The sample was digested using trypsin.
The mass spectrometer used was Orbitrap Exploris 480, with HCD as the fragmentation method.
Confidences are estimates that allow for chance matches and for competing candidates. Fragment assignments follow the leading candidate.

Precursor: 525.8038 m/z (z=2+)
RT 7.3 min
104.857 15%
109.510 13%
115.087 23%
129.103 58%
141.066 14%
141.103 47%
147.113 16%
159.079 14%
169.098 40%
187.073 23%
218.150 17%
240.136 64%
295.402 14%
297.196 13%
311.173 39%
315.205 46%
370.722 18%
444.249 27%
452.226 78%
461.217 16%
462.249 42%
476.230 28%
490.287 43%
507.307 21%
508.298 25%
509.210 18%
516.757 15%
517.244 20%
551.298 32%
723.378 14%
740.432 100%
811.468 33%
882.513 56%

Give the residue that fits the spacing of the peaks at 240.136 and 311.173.
A difference of 71.037 is observed; it matches alanine (A), residue mass 71.037.

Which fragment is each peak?
147.11 y(1)+ +K
218.15 y(2)+ +A
315.21 y(3)+ +P
444.25 y(4)+ +E
740.43 y(7)+ +KPA
370.72 y(7)++
811.47 y(8)+ +A
882.51 y(9)+ +A
490.29 y(10)++ +P
169.10 b(2)+ +AP
240.14 b(3)+ +A
311.17 b(4)+ +A
129.10 y(1)-H2O+
297.20 y(3)-H2O+
141.10 a(2)+

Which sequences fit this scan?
{"APAAKPAEPAK": 0.99}

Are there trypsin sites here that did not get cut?
None were missed.

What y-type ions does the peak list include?
y1, y2, y3, y4, y7, y8, y9 and y10.